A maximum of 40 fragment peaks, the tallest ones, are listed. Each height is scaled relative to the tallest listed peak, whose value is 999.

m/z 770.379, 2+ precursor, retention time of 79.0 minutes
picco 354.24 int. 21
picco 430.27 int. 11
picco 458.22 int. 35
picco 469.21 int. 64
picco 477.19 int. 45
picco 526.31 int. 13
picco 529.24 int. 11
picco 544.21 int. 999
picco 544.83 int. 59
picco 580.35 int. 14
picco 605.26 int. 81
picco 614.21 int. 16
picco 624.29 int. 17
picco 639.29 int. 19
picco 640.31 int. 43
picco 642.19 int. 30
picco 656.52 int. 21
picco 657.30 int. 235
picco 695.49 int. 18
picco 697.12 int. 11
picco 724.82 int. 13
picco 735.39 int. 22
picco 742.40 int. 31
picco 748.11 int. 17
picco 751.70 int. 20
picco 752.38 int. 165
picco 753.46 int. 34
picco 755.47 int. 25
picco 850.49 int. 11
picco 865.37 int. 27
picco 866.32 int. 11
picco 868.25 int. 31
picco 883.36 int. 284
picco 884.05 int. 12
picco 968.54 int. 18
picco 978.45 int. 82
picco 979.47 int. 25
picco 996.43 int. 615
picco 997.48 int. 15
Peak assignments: [(544.21, "y(6)+"), (996.43, "b(8)+"), (477.19, "b(4)-NH3+"), (978.45, "b(8)-H2O+"), (742.40, "a(6)+"), (657.30, "y(7)+ or b(5)+"), (752.38, "b(6)-H2O+ or y(8)-H2O+"), (883.36, "b(7)+ or y(9)+"), (997.48, "b(8)+ 13C")]
Proposed peptide: QFSMYILLPGAQDG
Confidence: about even, 60%
Competing matches: something unlisted - about even, 40%
Measured neutral mass: 1538.743 Da

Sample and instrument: Enzyme used for proteolysis: trypsin. Which instrument and fragmentation? LTQ Orbitrap Velos and CID. Fragment m/z values are accurate only to about 0.5.